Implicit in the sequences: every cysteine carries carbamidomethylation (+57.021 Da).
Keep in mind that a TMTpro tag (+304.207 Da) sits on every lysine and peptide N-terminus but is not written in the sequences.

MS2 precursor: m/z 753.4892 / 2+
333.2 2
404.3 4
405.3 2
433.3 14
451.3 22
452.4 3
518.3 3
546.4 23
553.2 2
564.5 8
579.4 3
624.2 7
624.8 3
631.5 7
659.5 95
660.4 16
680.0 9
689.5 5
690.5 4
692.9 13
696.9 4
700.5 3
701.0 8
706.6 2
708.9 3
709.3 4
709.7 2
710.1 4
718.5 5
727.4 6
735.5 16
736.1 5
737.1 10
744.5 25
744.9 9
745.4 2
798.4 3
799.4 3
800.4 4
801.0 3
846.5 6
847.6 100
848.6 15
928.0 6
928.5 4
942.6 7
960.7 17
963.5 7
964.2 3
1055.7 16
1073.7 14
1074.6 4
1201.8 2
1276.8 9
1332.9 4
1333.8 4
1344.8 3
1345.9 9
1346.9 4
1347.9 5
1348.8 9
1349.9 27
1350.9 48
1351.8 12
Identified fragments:
847.6	y4
659.5	b3
744.5	prec-H2O^2
546.4	b2
451.3	y1
960.7	y5
660.4	b3 iso1
1055.7	b6
848.6	y4 iso1
433.3	b1
1073.7	y6
564.5	y2
942.6	b5
631.5	a3
1074.6	y6 iso1
452.4	y1 iso1
Possible peptides: {"QLLPWLK": 0.99}
Calculated monoisotopic mass: 1504.9627 Da | Explained intensity: 55% | Bond coverage: 5 of 6 | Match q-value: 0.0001 | Protein: Cytochrome (KY5_7053c, A0A291QK38) | Species: Streptomyces formicae | Precursor neutral mass: 1504.964 Da | Stretches of unproven order: P4-W5

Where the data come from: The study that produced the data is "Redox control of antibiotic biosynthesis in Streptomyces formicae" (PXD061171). The analysed material came from Streptomyces formicae. The sample: material: whole-cell biomass; medium: SFM agar; time: 5 days growth. Enzyme: trypsin. Instrument and fragmentation method: Orbitrap Eclipse, CID. Low-resolution MS/MS; allow 0.5 m/z on fragment masses.